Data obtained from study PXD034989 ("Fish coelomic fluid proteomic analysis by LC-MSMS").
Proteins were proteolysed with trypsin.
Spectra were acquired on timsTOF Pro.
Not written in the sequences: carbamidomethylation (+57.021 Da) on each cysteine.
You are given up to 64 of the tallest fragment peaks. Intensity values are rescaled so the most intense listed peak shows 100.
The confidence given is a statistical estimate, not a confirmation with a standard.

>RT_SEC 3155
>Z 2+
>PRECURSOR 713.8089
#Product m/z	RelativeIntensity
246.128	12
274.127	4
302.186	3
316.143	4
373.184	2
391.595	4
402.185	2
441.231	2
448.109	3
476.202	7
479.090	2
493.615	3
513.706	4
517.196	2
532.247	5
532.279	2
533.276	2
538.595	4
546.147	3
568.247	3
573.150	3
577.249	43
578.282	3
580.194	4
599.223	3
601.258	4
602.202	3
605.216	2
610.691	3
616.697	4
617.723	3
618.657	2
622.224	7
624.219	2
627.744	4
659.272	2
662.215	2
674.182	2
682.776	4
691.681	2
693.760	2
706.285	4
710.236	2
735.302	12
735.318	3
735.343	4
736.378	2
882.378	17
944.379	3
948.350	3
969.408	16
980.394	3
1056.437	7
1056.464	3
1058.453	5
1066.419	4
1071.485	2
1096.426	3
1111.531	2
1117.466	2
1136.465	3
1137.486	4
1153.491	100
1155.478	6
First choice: CIPSSFLCDGDR - 99%
Modified residues: only the fixed ones
Chemical formula: C58H91N17O21S2
Precursor error: +1.1 ppm
Backbone bonds with an ion: 6 of 11
Protein: Very low-density lipoprotein receptor-like (lrp13, A0A8C9ZWA4)
Observed mass: 1425.603 Da
Residues whose order the peaks leave open: C1-I2, C8-R12
Labelled peaks: 246.128 is a2, 476.202 is y8-H2O^2+, 532.279 is internal PSSFL, 568.247 is y10-H2O^2+, 577.249 is y10^2+, 622.224 is y5, 735.302 is y6, 882.378 is y7, 969.408 is y8, 1056.437 is y9, 1136.465 is y10-NH3, 1153.491 is y10